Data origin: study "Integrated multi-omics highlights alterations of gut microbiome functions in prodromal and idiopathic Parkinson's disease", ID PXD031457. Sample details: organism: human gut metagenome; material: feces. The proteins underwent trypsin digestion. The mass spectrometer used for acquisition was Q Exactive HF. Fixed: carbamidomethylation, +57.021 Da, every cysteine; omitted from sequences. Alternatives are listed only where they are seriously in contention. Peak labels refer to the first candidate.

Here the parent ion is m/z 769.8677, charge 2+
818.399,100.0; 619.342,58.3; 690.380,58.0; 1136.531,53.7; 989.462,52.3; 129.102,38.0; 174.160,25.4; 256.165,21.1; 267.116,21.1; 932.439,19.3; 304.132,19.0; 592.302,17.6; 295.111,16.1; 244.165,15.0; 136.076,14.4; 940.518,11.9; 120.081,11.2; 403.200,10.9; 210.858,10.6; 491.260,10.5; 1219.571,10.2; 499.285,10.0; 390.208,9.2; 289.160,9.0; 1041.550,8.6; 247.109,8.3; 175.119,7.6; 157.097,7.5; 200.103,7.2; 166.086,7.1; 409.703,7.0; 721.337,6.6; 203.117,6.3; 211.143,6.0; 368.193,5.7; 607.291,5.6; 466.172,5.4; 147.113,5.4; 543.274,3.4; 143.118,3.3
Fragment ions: 175.12 [y1 +R], 289.16 [y3 +GG], 390.21 [y4 +T], 491.26 [y5 +T], 592.30 [y6 +T], 409.70 [y8^2+ +PE], 932.44 [y9 +N], 989.46 [y10 +G], 1136.53 [y11 +F], 157.10 [b2 +VG], 256.17 [b3 +V], 403.20 [b4 +M(+15.99)], 607.29 [b6 +FG], 721.34 [b7 +N], 1219.57 [y12-CH4SO], 129.10 [a2], 247.11 [internal VM(+15.99)], 267.12 [internal M(+15.99)F-CO], 295.11 [internal M(+15.99)F], 304.13 [internal GVM(+15.99)], 466.17 [internal M(+15.99)FGN], 120.08 [F immonium]
Assignment: VGVM(+15.99)FGNPETTTGGR
Probability: 0.99
Modifications: oxidation on M4; Molecular formula: C64H103N19O23S; Monoisotopic mass: 1537.7195 Da; Precursor mass error: +0.9 ppm; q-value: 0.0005; Precursor neutral mass: 1537.721 Da; Order not shown by the fragments: V1-G2, P8-E9